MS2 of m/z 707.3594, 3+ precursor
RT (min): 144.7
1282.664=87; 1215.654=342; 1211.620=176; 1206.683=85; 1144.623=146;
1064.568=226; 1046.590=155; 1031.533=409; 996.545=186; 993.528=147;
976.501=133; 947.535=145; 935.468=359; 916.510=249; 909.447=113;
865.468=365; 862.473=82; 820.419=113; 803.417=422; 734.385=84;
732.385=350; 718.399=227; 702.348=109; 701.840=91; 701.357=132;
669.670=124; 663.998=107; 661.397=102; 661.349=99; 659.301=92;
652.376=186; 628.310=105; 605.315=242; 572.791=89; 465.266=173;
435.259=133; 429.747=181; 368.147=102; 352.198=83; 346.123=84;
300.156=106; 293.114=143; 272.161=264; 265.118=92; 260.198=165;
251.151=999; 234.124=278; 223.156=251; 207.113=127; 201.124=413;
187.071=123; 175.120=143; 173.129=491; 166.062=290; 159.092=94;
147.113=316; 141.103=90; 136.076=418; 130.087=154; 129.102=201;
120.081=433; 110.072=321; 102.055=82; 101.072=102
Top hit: GLHTEGDKAFAQFLTDEIK
Confidence: near certain
Could also be: none found
Theoretical neutral mass: 2119.0586 Da | Precursor mass error: -1.0 ppm | Cleavages seen: 9 of 18 | Protein: Complement component 1 Q subcomponent-binding protein, mitochondrial (C1QBP, A0A8V1AMS0) | Species: Gallus gallus | Observed mass: 2119.056 Da
Fragment annotation:
  101.072 immonium Q
  102.055 immonium E
  110.072 immonium H
  120.081 immonium F
  129.102 y1-H2O
  130.087 y1-NH3
  147.113 y1
  260.198 y2
  346.123 int. TDE
  352.198 int. LHT
  605.315 y5
  628.310 b12 2+
  701.357 precursor-H2O 3+
  701.840 b13 2+
  718.399 y6
  865.468 y7
  909.447 b9
  976.501 y8-NH3
  993.528 y8
  1064.568 y9
  1211.620 y10
  1282.664 y11

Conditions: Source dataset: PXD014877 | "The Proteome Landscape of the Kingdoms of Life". The sample: organism: Gallus gallus; fraction: high-pH fraction 7. Protein cleavage by trypsin. MS2 spectra: HCD, acquired on Q Exactive.